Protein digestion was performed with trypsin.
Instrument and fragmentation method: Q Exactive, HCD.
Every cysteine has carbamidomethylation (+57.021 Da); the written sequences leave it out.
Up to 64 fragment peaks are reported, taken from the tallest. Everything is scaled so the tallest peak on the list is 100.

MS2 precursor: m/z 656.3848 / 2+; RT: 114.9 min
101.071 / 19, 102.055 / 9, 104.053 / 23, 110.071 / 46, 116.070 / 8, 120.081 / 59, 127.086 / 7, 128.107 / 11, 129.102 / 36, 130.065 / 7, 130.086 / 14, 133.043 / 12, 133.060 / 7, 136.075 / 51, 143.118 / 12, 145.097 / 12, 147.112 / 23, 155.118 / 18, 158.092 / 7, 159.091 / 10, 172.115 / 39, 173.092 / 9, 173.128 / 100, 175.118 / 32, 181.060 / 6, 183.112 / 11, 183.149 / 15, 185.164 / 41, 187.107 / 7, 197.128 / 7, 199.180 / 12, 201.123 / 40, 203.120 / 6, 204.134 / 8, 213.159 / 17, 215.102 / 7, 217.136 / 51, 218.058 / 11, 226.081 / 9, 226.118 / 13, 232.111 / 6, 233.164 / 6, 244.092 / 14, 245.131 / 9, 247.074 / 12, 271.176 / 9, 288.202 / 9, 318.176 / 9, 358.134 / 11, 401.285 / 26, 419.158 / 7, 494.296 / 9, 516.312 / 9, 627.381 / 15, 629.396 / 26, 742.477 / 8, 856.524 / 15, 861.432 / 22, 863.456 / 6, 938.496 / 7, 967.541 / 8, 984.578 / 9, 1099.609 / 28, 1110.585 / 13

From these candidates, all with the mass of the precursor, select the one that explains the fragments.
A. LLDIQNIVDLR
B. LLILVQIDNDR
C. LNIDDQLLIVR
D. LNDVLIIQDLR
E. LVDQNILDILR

E.

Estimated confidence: 99%
Ions assigned: 101.071 (Imm-Q), 158.092 (y1-NH3), 175.118 (y1), 185.164 (a2), 213.159 (b2), 271.176 (y2-NH3), 288.202 (y2), 358.134 (int. DQN), 401.285 (y3), 516.312 (y4), 629.396 (y5), 742.477 (y6), 856.524 (y7), 984.578 (y8), 1099.609 (y9)